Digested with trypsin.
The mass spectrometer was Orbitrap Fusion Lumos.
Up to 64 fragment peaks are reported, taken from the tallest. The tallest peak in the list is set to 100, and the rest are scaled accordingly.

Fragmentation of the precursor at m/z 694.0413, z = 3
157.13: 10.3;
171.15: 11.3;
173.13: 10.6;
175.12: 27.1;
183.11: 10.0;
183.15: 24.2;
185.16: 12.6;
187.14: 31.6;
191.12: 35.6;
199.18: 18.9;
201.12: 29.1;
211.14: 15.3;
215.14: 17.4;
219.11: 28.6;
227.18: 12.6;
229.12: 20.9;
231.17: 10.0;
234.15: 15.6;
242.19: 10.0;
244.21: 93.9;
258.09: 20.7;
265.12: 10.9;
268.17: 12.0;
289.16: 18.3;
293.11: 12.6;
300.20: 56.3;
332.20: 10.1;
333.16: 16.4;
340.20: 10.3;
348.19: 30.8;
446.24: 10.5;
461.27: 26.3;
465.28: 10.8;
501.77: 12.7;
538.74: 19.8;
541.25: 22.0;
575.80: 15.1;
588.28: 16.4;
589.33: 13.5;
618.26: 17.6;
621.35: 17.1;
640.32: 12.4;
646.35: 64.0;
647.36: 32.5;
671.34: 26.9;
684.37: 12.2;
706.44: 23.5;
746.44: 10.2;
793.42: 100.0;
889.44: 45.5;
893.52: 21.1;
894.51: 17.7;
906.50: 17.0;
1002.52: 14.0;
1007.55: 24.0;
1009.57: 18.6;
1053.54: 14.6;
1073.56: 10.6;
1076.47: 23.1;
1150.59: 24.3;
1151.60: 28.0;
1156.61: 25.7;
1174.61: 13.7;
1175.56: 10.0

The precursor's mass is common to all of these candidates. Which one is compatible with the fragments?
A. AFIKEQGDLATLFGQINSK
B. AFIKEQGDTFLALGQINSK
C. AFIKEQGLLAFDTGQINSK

A - AFIKEQGDLATLFGQINSK.

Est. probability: 99%
Peak labels: 793.42 y7, 646.35 y6, 889.44 b8, 191.12 a2, 348.19 y3, 219.11 b2, 461.27 y4, 1156.61 b11-H2O, 1007.55 y9, 906.50 y8, 333.16 internal FGQ, 234.15 y2, 1002.52 b9, 1174.61 b11, 589.33 b5, 501.77 b9(2+), 1073.56 b10, 446.24 internal LFGQ, 332.20 b3